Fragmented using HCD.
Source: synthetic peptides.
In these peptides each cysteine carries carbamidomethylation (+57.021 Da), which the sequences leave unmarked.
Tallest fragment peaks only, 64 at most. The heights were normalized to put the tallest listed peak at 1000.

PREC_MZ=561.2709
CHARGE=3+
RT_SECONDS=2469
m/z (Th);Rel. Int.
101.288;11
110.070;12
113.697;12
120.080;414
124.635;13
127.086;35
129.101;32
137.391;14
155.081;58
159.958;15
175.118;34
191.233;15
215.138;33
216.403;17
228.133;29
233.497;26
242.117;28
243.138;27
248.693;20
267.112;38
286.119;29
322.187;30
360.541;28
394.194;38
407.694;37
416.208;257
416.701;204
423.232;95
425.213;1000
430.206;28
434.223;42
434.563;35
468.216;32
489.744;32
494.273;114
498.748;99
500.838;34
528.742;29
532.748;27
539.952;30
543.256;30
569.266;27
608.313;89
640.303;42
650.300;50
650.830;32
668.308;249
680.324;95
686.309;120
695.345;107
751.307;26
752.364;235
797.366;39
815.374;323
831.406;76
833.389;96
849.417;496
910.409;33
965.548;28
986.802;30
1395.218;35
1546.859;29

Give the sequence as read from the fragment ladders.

A precursor at m/z 561.2709 with charge 3+ means a neutral mass of 1680.791 Da.

y series, read from the C-terminus, starting from water plus a proton (19.018):
y1 175.118: +156.100 = R
y2 322.187: +147.069 = F
y3 423.232: +101.045 = T
y4 494.273: +71.041 = A
y5 608.313: +114.040 = N
y6 695.345: +87.032 = S
y7 752.364: +57.019 = G
y8 849.417: +97.053 = P
Last y ion to whole peptide (MH+): 832.38 = residues not identified by this step

Series: b; read from: N-terminus; start: a proton (1.007):
b2 155.081: +154.074 = possibly G + P
b3 286.119: +131.038 = M
b(n) 686.309: +400.190 = residues not identified by this step
b(n) 833.389: +147.080 = F

So far the sequence reads <gap 154.074>M<gap 400.190>FPGSNATFR, with masses in place of the unread parts.

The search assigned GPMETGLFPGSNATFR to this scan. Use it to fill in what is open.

The gap of 154.074 is GP, calculated 154.074.
The gap of 400.190 is ETGL, calculated 400.196.
Whole peptide: calculated 1680.793 Da, measured 1680.791.

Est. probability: 99%
Ions assigned: immonium F at 120.080; a2+ at 127.086; b2+ at 155.081; y1+ at 175.118; b3+ at 286.119; y2+ at 322.187; y8-H2O++ at 416.208; y8-NH3++ at 416.701; y3+ at 423.232; y8++ at 425.213; y9-H2O++ at 489.744; y4+ at 494.273; y9++ at 498.748; y5+ at 608.313; b7-H2O+ at 668.308; b7+ at 686.309; y6+ at 695.345; y7+ at 752.364; b8-H2O+ at 815.374; y8-H2O+ at 831.406; b8+ at 833.389; y8+ at 849.417